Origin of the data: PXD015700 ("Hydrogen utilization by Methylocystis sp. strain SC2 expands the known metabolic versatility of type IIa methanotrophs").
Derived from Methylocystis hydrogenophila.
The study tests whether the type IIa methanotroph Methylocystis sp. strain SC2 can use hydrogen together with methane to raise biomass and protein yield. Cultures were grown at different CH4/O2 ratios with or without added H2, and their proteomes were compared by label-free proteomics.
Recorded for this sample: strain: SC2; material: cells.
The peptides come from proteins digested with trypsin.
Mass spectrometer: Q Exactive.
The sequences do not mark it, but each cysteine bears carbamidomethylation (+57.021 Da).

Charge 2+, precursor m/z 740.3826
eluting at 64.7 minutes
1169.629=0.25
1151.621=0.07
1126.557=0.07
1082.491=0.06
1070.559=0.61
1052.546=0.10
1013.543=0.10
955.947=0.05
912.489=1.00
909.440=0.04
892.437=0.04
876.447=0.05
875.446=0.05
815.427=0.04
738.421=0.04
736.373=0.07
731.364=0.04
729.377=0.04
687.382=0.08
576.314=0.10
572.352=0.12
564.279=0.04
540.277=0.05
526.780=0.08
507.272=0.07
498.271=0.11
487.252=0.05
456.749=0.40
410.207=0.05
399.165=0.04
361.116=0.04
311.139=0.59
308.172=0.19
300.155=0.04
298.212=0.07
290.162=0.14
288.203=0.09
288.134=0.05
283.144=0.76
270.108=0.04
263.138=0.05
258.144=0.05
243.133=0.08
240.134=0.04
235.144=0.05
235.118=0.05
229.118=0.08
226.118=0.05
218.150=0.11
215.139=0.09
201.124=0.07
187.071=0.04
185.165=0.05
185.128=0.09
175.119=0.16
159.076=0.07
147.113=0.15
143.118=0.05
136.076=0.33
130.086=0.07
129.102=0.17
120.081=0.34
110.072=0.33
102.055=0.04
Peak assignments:
175.119: y1+
288.203: y2+
572.352: y5+
687.382: y6+
912.489: y8+
456.749: y8++
1013.543: y9+
507.272: y9++
1070.559: y10+
1169.629: y11+
311.139: b2+
410.207: b3+
498.271: y9-H2O++
1052.546: y10-H2O+
526.780: y10-H2O++
1151.621: y11-H2O+
576.314: y11-H2O++
283.144: a2+
159.076: internal GT
226.118: internal PQ
235.144: internal YV-CO
240.134: internal VGT-H2O
258.144: internal VGT
263.138: internal YV
120.081: imm(F)
136.076: imm(Y)
Matches:
  FYVGTPQDNAVLR (confidence 0.99)
Modifications: none
Elemental formula: C67H102N18O20
Calculated mass: 1478.7518 Da
Precursor error: -0.8 ppm
Matched intensity: 67%
Bond coverage: 8 of 12
Precursor neutral mass: 1478.751 Da